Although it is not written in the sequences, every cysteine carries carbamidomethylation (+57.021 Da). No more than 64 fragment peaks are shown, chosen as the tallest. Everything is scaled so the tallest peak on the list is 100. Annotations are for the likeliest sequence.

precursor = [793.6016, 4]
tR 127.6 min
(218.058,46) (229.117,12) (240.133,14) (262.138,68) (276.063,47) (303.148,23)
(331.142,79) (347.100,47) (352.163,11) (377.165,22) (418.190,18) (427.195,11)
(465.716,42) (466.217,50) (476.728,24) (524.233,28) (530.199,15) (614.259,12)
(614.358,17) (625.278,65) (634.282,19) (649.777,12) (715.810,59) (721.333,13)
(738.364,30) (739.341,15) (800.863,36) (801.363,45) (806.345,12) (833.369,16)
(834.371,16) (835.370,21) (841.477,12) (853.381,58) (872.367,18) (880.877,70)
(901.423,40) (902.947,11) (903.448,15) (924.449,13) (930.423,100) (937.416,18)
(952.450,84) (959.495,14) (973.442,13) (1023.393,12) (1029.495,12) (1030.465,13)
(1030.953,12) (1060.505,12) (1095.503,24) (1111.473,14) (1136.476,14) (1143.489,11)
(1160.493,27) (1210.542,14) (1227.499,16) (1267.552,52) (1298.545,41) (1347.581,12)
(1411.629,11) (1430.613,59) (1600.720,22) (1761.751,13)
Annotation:
m/z 218.058: int CG
m/z 262.138: y2
m/z 276.063: int CD
m/z 331.142: int ICG
m/z 347.100: int CDA
m/z 377.165: y3
m/z 418.190: b7-H2O++
m/z 427.195: b7++
m/z 476.728: b8++
m/z 524.233: y4
m/z 614.259: b10++
m/z 625.278: y5
m/z 634.282: y11++
m/z 649.777: b11++
m/z 715.810: y12++
m/z 721.333: b6-H2O
m/z 738.364: y6
m/z 739.341: b6
m/z 800.863: y14++
m/z 801.363: y14++ iso1
m/z 835.370: b7-H2O
m/z 853.381: b7
m/z 872.367: y15-NH3++
m/z 880.877: y15++
m/z 901.423: y7
m/z 937.416: y16++
m/z 952.450: b8
m/z 1095.503: y9
m/z 1210.542: y10
m/z 1227.499: b10
m/z 1267.552: y11
m/z 1298.545: b11
m/z 1411.629: b12
m/z 1430.613: y12
m/z 1600.720: y14
Top candidate: KFTCTTNVCDAICGIYGDGHYITFDDK 99%
Precursor mass error: -0.3 ppm
Explained intensity: 69%
Backbone bonds with an ion: 17 of 26
Protein: VWFD domain-containing protein (A0A671UB16)
Order not shown by the fragments: K1-T6, C9-D10, G14-I15, G19-H20, D26-K27

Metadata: The sample analysed here came from Sparus aurata. Sample conditions: material: skin mucus; treatment: hypoxia. The digestion used trypsin. Instrument used: Q Exactive.